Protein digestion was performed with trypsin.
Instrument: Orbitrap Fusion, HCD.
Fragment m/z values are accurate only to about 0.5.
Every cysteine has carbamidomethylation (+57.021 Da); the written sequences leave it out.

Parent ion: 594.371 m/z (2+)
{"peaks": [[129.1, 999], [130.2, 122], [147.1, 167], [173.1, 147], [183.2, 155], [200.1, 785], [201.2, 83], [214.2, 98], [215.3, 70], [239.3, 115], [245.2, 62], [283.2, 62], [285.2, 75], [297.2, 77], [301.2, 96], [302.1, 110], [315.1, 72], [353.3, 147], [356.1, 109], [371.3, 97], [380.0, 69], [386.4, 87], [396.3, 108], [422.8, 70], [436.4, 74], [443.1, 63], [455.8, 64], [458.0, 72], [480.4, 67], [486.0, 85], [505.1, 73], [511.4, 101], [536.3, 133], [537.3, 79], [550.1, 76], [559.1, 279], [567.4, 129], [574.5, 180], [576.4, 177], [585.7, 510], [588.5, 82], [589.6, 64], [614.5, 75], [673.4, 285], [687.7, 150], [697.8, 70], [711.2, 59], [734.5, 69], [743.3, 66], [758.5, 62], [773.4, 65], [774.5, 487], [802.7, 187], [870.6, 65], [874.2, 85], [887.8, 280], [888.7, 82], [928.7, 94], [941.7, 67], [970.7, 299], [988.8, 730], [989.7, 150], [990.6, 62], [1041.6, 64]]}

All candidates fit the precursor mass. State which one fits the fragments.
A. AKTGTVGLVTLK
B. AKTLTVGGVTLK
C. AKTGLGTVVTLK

Candidate B: AKTLTVGGVTLK. Match counts for b and y ions: 8 for A, 12 for B and 9 for C.

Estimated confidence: 0.99
Interpreted peaks:
y1-H2O: 129.1
y1: 147.1
b2-NH3: 183.2
b2: 200.1
b3-H2O: 283.2
b3: 301.2
a4: 386.4
b4-H2O: 396.3
y11²⁺: 559.1
y6: 574.5
precursor-H2O²⁺: 585.7
b6: 614.5
y7: 673.4
y8: 774.5
y9-NH3: 870.6
y9: 887.8
y9 13C: 888.7
b10: 928.7
y10-H2O: 970.7
y10: 988.8
y10 13C: 989.7
b11: 1041.6